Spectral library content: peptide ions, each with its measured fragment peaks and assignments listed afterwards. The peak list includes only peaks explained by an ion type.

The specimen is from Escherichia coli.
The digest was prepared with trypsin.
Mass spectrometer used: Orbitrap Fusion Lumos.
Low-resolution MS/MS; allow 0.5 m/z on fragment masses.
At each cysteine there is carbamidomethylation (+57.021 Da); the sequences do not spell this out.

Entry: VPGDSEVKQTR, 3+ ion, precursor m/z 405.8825
158.09 (Intensität 28) y1-NH3, 169.08 (Intensität 19) a2, 175.11 (Intensität 70) y1, 259.09 (Intensität 15) y2-NH3, 276.11 (Intensität 31) y2, 424.20 (Intensität 38) y7^2, 510.32 (Intensität 47) y9^2, 515.22 (Intensität 15) y4-NH3, 532.30 (Intensität 100) y4, 631.28 (Intensität 86) y5,
847.42 (Intensität 36) y7, 1019.51 (Intensität 51) y9, 1020.41 (Intensität 26) y9 M+1
Confidence: confident, 99%